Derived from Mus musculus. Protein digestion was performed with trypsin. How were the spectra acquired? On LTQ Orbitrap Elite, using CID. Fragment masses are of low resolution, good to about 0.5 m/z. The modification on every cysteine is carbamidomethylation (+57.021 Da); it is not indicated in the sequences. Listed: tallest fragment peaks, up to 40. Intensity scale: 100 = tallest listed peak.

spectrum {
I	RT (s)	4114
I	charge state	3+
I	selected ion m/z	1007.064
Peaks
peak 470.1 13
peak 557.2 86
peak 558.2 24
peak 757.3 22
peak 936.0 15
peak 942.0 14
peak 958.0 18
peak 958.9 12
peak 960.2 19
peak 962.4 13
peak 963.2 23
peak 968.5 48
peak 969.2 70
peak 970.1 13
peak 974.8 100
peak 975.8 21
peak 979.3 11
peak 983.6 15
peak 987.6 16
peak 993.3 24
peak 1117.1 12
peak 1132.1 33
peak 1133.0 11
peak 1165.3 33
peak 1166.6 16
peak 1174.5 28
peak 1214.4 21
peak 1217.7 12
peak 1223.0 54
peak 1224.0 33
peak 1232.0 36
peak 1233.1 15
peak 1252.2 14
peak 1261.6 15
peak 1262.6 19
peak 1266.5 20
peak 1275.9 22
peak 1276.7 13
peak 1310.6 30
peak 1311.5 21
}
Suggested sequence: DHFPIEEAEEEDTS[Phospho]S[Phospho]QEESISPTPR (confidence 20%); DHFPIEEAEEEDT[Phospho]SS[Phospho]QEESISPTPR (confidence 10%); DHFPIEEAEEEDT[Phospho]S[Phospho]SQEESISPTPR (confidence 10%); DHFPIEEAEEEDTSS[Phospho]QEES[Phospho]ISPTPR (confidence 5%)
Localization is not certain.
Measured neutral mass: 3018.170 Da
Fragment matches, taking the likeliest candidate: 470.1 [y4]; 557.2 [y5]; 558.2 [y5 iso1]; 757.3 [y7]; 974.8 [precursor-H3PO4+++]; 1132.1 [b18++]; 1223.0 [b20-H2O++]; 1232.0 [b20++]; 1266.5 [b21-H2O++]; 1275.9 [b21++]; 1310.6 [y22++ or y11]